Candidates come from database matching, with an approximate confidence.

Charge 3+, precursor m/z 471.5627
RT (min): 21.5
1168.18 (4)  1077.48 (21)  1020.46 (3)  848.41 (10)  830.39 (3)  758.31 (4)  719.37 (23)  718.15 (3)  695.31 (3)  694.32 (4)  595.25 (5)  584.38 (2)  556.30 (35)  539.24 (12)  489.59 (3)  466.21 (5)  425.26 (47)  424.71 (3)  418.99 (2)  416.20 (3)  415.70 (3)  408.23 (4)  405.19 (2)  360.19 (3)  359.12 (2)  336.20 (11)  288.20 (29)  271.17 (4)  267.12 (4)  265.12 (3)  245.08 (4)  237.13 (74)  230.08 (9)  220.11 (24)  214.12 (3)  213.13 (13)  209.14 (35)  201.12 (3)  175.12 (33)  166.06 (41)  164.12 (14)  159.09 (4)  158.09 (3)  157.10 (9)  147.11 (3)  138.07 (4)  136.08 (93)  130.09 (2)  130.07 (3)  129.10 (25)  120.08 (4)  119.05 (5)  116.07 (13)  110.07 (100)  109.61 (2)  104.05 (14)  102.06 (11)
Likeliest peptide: VHVGGDEYMHLR
Match confidence: confident
Theoretical neutral mass: 1411.6667 Da
Explained intensity: 79%
Bonds covered: 9 of 11
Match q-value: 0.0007
From protein: Cystatin-B (CYTB, B5X912)
Organism: Salmo salar
Neutral mass: 1411.666 Da
Fragment ions:
1168.18 (4)(unassigned)  1077.48 (21)(y9)  1020.46 (3)(y8)  848.41 (10)(y6)  830.39 (3)(y6-18)  758.31 (4)(unassigned)  719.37 (23)(y5)  718.15 (3)(unassigned)  695.31 (3)(unassigned)  694.32 (4)(b7)  595.25 (5)(unassigned)  584.38 (2)(unassigned)  556.30 (35)(y4)  539.24 (12)(y9^2)  489.59 (3)(unassigned)  466.21 (5)(unassigned)  425.26 (47)(y3)  424.71 (3)(y6^2)  418.99 (2)(unassigned)  416.20 (3)(unassigned)  415.70 (3)(y6-18^2)  408.23 (4)(y3-17)  405.19 (2)(unassigned)  360.19 (3)(y5^2)  359.12 (2)(GGDE internal)  336.20 (11)(b3)  288.20 (29)(y2)  271.17 (4)(y2-17)  267.12 (4)(unassigned)  265.12 (3)(unassigned)  245.08 (4)(DE internal)  237.13 (74)(b2)  230.08 (9)(GGD internal)  220.11 (24)(unassigned)  214.12 (3)(VGG internal)  213.13 (13)(y3^2)  209.14 (35)(a2)  201.12 (3)(unassigned)  175.12 (33)(y1)  166.06 (41)(unassigned)  164.12 (14)(unassigned)  159.09 (4)(unassigned)  158.09 (3)(y1-17)  157.10 (9)(VG internal)  147.11 (3)(unassigned)  138.07 (4)(unassigned)  136.08 (93)(Y immonium)  130.09 (2)(unassigned)  130.07 (3)(unassigned)  129.10 (25)(VG-28 internal)  120.08 (4)(unassigned)  119.05 (5)(unassigned)  116.07 (13)(unassigned)  110.07 (100)(H immonium)  109.61 (2)(unassigned)  104.05 (14)(M immonium)  102.06 (11)(E immonium)

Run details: Taxon: Salmo salar. The sample: material: skin mucus; time: 7 weeks of feeding. Digestion was done with trypsin. Fragmentation by HCD; spectra measured on Q Exactive.